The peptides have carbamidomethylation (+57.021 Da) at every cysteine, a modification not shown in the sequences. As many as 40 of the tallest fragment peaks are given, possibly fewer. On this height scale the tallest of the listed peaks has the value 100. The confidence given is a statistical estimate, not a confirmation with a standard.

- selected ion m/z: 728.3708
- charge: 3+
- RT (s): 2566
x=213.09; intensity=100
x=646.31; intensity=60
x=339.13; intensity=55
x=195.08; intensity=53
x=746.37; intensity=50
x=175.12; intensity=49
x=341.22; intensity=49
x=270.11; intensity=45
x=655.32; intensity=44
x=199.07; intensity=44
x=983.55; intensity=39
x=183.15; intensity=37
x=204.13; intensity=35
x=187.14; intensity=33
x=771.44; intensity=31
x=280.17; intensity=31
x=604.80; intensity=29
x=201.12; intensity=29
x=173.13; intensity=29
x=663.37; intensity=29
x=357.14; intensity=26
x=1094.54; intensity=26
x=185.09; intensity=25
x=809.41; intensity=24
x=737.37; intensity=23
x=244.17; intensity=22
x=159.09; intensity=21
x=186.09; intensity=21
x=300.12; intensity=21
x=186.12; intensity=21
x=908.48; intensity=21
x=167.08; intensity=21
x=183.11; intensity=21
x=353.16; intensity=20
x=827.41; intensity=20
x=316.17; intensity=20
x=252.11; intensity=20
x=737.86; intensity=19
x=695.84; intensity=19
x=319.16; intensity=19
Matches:
1. TNHIGHTGYLNTVTVSPDGSL (prob. 60%)
2. something else (prob. 40%)
Precursor neutral mass: 2182.091 Da
Peak labels:
646.31	b12-H2O^2
746.37	b14-H2O^2
270.11	PDG internal
655.32	b12^2
199.07	b2-NH3
604.80	b11^2
201.12	y2-H2O
357.14	SPDG internal
1094.54	b10
300.12	SPD internal
353.16	b3
695.84	b13-H2O^2

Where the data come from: Derived from Homo sapiens. The sample: strain: RT-112; material: cultured cells; genotype: empty vector control; health: urothelial carcinoma; medium: DMEM GlutaMAX with 10% fetal calf serum. The digestion used trypsin. The instrument in this experiment was Q Exactive; ions were fragmented by HCD.